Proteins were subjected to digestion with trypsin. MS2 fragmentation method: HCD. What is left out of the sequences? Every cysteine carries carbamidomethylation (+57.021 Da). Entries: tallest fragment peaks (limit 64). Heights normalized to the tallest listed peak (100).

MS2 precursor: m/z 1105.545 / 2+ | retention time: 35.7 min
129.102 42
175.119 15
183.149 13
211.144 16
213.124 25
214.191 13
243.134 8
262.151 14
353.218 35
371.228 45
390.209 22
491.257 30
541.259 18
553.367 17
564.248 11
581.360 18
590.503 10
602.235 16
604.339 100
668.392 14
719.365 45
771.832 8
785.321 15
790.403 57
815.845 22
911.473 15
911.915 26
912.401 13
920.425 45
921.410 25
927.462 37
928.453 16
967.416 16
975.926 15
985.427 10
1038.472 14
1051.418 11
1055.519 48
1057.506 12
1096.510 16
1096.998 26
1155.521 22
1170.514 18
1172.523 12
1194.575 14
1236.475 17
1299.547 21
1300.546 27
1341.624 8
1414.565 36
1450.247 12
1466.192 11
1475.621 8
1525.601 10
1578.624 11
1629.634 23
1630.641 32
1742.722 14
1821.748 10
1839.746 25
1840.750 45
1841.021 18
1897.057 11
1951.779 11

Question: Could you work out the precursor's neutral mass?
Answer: 2209.075 Da, obtained as 2 × (m/z − 1.00728).

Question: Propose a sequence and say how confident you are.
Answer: KLEPLSQDEDQHADLTQSR (confidence 99%)

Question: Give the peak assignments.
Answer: y5 604.339, y7 790.403, y9 1055.519, b3 371.228, y16²⁺ 920.425, y6 719.365, y8 927.462, b3-H2O 353.218, y4 491.257, y16-NH3²⁺ 911.915, y3 390.209, b5 581.360, int(PLSQD) 541.259, a5 553.367, int(PL) 211.144, y1 175.119, b8 911.473, y2 262.151, b6 668.392, a2 214.191, int(PL-CO) 183.149, y13²⁺ 771.832, int(LE) 243.134